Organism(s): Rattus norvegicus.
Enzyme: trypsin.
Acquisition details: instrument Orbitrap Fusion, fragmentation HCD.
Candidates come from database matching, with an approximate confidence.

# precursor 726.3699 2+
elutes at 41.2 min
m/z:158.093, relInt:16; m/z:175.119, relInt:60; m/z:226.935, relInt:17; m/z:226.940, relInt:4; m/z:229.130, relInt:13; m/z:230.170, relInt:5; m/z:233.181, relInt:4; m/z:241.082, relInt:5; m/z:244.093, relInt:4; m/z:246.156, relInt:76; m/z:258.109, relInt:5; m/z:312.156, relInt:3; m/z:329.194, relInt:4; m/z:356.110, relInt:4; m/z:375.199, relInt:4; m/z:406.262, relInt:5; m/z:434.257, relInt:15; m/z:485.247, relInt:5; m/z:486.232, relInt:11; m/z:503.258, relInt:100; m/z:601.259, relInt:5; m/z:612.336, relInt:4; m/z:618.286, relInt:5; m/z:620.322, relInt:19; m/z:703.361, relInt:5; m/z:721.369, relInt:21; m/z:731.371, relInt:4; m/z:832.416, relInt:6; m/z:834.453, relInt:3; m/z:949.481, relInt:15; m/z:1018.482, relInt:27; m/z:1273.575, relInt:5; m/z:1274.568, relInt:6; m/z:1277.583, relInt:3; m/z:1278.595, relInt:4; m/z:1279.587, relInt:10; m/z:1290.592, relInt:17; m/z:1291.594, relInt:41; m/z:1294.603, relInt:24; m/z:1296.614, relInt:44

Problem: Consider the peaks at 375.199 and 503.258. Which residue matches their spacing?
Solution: The spacing comes out at 128.059. That corresponds to glutamine (Q), residue mass 128.059.

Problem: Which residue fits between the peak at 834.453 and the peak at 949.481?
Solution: The step is 115.028; aspartate (D) has residue mass 115.027 and matches it.

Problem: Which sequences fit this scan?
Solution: (+304.21)-EGETLDQEAR, 99%

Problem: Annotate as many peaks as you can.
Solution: 158.093 = y1-NH3; 175.119 = y1; 229.130 = y2-NH3; 244.093 = internal DQ; 246.156 = y2; 258.109 = internal QE; 375.199 = y3; 406.262 = a1; 434.257 = b1; 485.247 = y4-H2O; 486.232 = y4-NH3; 503.258 = y4; 601.259 = y5-NH3; 618.286 = y5; 620.322 = b3; 703.361 = b4-H2O; 721.369 = b4; 731.371 = y6; 832.416 = y7; 834.453 = b5; 949.481 = b6; 1018.482 = y9

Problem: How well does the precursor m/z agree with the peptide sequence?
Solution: Theoretical m/z 726.3685; mass error +1.9 ppm.

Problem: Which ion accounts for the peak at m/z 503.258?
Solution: The ion at m/z 503.258 is y4, corresponding to the last 4 residues (QEAR), charge 1+.

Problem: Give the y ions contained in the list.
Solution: y1, y2, y3, y4, y5, y6, y7 and y9.